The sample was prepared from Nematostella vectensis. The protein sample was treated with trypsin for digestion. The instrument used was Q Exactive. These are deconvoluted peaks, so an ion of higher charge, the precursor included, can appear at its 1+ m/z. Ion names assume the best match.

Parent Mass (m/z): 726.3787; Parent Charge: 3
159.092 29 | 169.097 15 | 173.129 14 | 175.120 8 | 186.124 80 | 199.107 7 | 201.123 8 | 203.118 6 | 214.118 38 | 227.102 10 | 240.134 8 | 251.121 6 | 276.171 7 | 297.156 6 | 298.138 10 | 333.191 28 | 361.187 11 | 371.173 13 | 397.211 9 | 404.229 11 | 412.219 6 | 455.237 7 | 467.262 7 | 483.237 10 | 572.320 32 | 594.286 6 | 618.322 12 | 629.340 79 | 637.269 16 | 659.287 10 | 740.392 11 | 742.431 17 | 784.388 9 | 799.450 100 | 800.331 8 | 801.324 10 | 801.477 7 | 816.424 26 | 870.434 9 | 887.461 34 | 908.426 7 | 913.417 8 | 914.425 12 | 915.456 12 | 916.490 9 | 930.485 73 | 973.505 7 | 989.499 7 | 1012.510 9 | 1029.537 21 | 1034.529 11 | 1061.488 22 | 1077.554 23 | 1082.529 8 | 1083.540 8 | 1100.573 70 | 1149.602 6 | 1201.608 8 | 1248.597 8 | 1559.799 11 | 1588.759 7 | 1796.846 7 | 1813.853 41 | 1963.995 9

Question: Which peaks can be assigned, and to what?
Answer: y2 (333.191) | y3 (404.229) | y5 (572.320) | y6 (629.340) | y7 (742.431) | y8 (799.450) | y9 (930.485) | y10 (1077.554) | y15 (1559.799) | y18 (1963.995) | b2 (214.118) | b3 (361.187) | b5 (618.322) | b9 (1029.537) | b10 (1100.573) | b17(2+) (887.461) | y18-H2O(2+) (973.505) | b7-H2O (784.388) | b9-NH3 (1012.510) | b10-NH3 (1083.540) | a2 (186.124) | internal-PA (169.097) | internal-SL-CO (173.129) | internal-EP-CO (199.107) | internal-SL (201.123) | internal-EP (227.102) | internal-PAA (240.134) | internal-FK (276.171) | internal-GPAA (297.156) | internal-PSLN (412.219) | imm W (159.092)

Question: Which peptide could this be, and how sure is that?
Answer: NVFKEPSLNAFMGLGPAAWK (prob. 99%)

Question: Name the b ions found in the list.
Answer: b2, b3, b5, b9, b10 and b17.

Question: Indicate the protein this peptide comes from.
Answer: Fumarylacetoacetase (NEMVEDRAFT_v1g241460, A7RY01), residues 60 to 79.